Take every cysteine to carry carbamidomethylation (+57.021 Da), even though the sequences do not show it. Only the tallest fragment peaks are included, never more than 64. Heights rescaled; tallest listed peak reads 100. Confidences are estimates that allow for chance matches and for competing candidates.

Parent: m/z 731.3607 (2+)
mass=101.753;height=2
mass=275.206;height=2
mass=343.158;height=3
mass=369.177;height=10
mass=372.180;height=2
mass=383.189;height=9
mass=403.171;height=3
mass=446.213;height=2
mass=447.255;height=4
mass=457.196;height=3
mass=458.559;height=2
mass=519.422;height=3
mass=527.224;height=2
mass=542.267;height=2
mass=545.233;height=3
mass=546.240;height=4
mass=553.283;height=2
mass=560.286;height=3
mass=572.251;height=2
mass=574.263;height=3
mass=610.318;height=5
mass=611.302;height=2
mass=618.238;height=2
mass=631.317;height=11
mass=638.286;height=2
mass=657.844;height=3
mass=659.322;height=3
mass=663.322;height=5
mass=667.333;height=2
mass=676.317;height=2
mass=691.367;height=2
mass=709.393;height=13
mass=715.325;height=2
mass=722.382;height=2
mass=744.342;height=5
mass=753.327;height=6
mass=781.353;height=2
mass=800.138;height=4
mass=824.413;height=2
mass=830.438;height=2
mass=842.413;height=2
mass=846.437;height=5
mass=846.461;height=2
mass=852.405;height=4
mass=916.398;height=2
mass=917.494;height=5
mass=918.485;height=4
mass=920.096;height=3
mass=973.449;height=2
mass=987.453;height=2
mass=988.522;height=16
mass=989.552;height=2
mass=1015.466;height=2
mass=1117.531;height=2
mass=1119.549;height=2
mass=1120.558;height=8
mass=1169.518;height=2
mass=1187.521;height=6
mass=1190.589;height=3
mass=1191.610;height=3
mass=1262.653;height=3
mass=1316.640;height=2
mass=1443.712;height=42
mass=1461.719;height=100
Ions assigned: 275.206 y2; 343.158 b4; 447.255 y4; 527.224 b6-H2O; 545.233 b6; 560.286 y10++; 610.318 y5; 631.317 y12++; 657.844 y13-H2O++; 691.367 y6-H2O; 709.393 y6; 753.327 b8; 846.437 y7; 852.405 b9; 917.494 y8; 988.522 y9; 1015.466 b10; 1119.549 y10; 1169.518 b12-H2O; 1187.521 b12; 1190.589 y11; 1461.719 p
Potential peptides:
  EAAAMAAHVYGDKK 99%
PTMs: none; Formula: C63H100N18O20S; Monoisotopic mass: 1460.7082 Da; Precursor error: -0.9 ppm; Cleavages seen: 10 of 13; Protein: RHS repeat-associated core domain-containing protein (D1632_16575, A0A3M7L763); Organism: Chryseobacterium nematophagum; Residues whose order the peaks leave open: E1-A2, G11-D12

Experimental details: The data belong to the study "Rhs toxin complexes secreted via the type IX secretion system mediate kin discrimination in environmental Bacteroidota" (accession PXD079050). Source organism: Chryseobacterium nematophagum. Experimental condition: material: culture supernatant (secreted proteins); genotype: wild type; time: overnight culture; extract: TCA precipitation. Digestion enzyme: trypsin. The measurements were made on timsTOF HT.